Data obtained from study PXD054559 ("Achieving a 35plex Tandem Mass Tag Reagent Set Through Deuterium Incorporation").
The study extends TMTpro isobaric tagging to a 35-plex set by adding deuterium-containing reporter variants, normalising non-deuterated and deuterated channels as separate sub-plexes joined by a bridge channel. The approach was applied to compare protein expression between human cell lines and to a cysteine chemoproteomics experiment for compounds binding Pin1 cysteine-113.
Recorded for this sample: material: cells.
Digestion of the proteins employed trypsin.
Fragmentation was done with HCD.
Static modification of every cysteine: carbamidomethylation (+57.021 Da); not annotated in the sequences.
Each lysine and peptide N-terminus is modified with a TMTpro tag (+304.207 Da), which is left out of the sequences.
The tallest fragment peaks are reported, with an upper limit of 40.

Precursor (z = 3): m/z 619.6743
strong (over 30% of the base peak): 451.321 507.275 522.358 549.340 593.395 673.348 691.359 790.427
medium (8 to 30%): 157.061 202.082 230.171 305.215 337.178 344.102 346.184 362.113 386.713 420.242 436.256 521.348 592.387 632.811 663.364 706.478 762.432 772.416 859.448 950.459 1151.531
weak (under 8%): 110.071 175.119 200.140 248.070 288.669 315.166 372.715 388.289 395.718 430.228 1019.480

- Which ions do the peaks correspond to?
  451.32: y_1 | 522.36: y_2 | 593.40: y_3 | 706.48: y_4 | 420.24: b_1 | 507.28: b_2 | 691.36: b_4 | 790.43: b_5 | 950.46: b_6 | 1151.53: b_8 | 673.35: b_4-18 | 772.42: b_5-18 | 1019.48: b_7-18 | 663.36: a_4 | 762.43: a_5 | 202.08: SN internal | 248.07: CS internal | 315.17: SNL internal | 344.10: CSN-18 internal | 362.11: CSN internal | 305.22: intact tag

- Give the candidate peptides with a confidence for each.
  {"DSPSVCSNLAAK": "near certain, 99%"}

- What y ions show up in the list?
  y1, y2, y3 and y4.

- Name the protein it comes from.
  Zinc finger CCCH domain-containing protein 7B (ZC3H7B, Q9UGR2), residues 571 to 582.